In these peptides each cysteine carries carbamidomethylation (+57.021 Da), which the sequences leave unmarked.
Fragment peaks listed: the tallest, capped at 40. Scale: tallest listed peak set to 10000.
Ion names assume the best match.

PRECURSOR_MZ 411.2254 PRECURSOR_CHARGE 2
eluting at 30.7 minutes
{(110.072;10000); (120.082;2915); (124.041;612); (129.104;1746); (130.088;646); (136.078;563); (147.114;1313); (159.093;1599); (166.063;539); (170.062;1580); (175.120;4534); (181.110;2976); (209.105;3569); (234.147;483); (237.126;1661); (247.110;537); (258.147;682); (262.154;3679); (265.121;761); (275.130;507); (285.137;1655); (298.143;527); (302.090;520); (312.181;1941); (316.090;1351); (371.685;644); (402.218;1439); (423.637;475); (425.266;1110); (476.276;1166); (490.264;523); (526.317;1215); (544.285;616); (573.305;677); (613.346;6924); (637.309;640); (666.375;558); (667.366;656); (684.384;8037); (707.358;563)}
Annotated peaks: y1 +R 175.120, y2 +H 312.181, y3 +L 425.266, y4 +T 526.317, y5 +S 613.346, y6 +A 684.384, b2 +HA 209.105, y6-H2O 666.375, a2 181.110, parent-H2O++ 402.218, imm H 110.072
Call: HASTLHR
Probability: 99%
Molecular formula: C34H56N14O10
Theoretical neutral mass: 820.4304 Da
Mass error: +7.1 ppm
Intensity explained: 59%
Stretches of unproven order: none

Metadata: Sampled organism(s): Homo sapiens. Method used for fragmentation: HCD.